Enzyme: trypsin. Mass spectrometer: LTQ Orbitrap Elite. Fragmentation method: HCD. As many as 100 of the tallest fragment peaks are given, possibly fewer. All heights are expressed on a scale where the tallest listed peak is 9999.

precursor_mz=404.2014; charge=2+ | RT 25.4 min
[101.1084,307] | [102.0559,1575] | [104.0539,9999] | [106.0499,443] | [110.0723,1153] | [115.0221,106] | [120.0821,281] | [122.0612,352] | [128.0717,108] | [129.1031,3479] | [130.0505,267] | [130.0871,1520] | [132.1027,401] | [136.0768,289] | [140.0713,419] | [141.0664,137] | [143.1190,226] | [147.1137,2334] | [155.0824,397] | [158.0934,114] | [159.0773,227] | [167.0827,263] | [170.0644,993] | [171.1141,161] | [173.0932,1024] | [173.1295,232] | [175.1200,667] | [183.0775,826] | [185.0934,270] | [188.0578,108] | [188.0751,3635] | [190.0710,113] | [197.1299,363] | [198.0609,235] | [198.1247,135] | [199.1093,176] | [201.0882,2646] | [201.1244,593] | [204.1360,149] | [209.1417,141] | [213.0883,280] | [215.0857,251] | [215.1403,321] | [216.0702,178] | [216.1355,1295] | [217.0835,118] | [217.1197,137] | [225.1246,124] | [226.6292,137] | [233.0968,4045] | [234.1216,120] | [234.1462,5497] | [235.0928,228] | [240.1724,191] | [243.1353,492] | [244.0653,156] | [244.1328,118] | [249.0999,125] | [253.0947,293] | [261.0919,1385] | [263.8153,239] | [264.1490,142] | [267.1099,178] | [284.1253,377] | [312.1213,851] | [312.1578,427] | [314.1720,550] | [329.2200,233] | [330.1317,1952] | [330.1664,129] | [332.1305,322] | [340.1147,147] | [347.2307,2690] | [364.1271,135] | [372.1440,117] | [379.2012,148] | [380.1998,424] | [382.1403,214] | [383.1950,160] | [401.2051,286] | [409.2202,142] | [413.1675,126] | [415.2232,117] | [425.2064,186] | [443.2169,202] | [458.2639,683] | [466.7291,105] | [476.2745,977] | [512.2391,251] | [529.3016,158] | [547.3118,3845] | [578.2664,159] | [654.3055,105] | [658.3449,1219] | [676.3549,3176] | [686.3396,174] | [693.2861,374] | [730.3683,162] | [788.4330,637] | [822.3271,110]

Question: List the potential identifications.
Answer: MEAELSK
Reliability: confident
Not ruled out: none

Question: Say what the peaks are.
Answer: y1 (147.1137); y2 (234.1462); y3 (347.2307); y4 (476.2745); y5 (547.3118); y6 (676.3549); b2 (261.0919); b3 (332.1305); y1-H2O (129.1031); y1-NH3 (130.0871); y2-H2O (216.1355); y2-NH3 (217.1197); y3-H2O (329.2200); y4-H2O (458.2639); y5-H2O (529.3016); y6-H2O (658.3449); y6-NH3++ (330.1664); a2 (233.0968); int. EA-CO (173.0932); int. LS-CO (173.1295); int. EA-H2O (183.0775); int. EA (201.0882); int. LS (201.1244); int. EL-CO (215.1403); int. EL-H2O (225.1246); int. EL (243.1353); int. EAE-H2O (312.1213); int. AEL (314.1720); int. EAE (330.1317); int. AELS (401.2051); int. EAEL (443.2169); immonium K (101.1084); immonium E (102.0559); immonium M (104.0539)

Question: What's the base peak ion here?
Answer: m/z 104.0539 is assigned as immonium M, that is, the immonium ion of methionine.